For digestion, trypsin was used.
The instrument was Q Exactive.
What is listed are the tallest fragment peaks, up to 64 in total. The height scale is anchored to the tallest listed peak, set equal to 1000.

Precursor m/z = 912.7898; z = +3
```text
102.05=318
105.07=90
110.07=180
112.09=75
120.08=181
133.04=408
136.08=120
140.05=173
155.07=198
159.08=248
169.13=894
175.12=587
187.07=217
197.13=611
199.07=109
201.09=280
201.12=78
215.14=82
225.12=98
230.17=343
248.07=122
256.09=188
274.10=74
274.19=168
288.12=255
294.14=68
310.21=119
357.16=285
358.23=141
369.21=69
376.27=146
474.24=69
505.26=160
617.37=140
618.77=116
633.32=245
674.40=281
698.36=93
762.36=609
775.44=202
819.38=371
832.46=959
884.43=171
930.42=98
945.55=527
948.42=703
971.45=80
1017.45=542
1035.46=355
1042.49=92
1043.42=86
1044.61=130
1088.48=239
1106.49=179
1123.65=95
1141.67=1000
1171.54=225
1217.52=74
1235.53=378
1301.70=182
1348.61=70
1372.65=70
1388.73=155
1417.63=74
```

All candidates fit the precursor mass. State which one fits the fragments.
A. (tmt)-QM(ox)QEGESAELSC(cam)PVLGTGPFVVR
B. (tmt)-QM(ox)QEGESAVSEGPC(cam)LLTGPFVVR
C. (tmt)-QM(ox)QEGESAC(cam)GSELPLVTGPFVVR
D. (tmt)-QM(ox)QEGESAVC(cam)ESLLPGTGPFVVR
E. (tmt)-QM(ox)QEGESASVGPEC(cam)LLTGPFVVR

A = (tmt)-QM(ox)QEGESAELSC(cam)PVLGTGPFVVR. Counting the matched b and y ions gives 20 for A, 13 for B, 13 for C, 14 for D and 13 for E.

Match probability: 99%
Peak labels:
y11: 1141.67
y8: 832.46
internal PV-CO: 169.13
b6: 948.42
internal PV: 197.13
b4: 762.36
y1: 175.12
b7-H2O: 1017.45
y9: 945.55
imm C(cam): 133.04
b9: 1235.53
b5: 819.38
b7: 1035.46
whole tag: 230.17
imm E: 102.05
internal C(cam)PV: 357.16
y6: 674.40
internal AE: 201.09
internal ESA: 288.12
internal SA: 159.08
b3: 633.32
b8-H2O: 1088.48
b9-CH4SO: 1171.54
internal EG: 187.07
y7: 775.44
internal GES-H2O: 256.09
y12: 1301.70
imm F: 120.08
b8: 1106.49
b6-CH4SO: 884.43
y2: 274.19
b2: 505.26
y13: 1388.73
b1: 358.23
y5: 617.37
y10: 1044.61
internal SC(cam): 248.07
internal PVL: 310.21
b6-H2O: 930.42
y11-H2O: 1123.65
b4-CH4SO: 698.36
b8-CH4SO: 1042.49
b7-CH4SO: 971.45
internal LS: 201.12
imm R-NH3: 112.09
b9-H2O: 1217.52
b11-H2O: 1417.63
internal GES: 274.10